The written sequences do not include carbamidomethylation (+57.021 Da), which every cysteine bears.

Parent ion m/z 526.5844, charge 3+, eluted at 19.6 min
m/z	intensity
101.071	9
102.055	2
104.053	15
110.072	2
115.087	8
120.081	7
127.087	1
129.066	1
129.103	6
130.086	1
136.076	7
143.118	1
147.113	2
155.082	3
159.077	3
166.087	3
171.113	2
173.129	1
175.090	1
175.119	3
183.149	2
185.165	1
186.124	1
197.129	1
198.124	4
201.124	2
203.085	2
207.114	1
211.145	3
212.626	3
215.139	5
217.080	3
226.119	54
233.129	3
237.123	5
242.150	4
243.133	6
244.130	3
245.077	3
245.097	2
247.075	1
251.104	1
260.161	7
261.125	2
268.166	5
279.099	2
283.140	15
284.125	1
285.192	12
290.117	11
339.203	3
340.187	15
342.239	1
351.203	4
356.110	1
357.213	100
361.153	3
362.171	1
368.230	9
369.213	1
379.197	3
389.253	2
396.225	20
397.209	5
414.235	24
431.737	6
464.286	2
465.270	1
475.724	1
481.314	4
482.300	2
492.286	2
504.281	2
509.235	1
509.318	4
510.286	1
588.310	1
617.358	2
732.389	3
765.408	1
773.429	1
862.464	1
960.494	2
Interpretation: LEDEMDIDLDGGKK
P(correct): 0.90
Mods: none; Calculated mass: 1576.7291 Da; Precursor error: +1.5 ppm; Organism: Saccharomyces cerevisiae; Measured neutral mass: 1576.731 Da; Order not fixed by the main ion series: L1-E2, D3-M5, D6-I7, G11-K13
Matched peaks: 147.11: y1, 389.25: y4, 504.28: y5, 617.36: y6, 732.39: y7, 960.49: y9, 243.13: b2, 129.10: y1-H2O, 130.09: y1-NH3, 244.13: y5-NH3 2+, 414.24: y8-H2O 2+, 215.14: a2, 102.06: E immonium, 104.05: M immonium

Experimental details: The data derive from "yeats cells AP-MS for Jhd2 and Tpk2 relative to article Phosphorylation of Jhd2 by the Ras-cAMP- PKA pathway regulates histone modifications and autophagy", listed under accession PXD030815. The sample was obtained from Saccharomyces cerevisiae. The sample: material: affinity-purified protein complexes from cell lysate; medium: YPD rich medium; time: grown to OD600 1.0; extract: anti-FLAG or IgG bead affinity purification, on-bead trypsin digest. The proteins were cleaved with trypsin. Fragmentation: HCD; instrument: Q Exactive HF.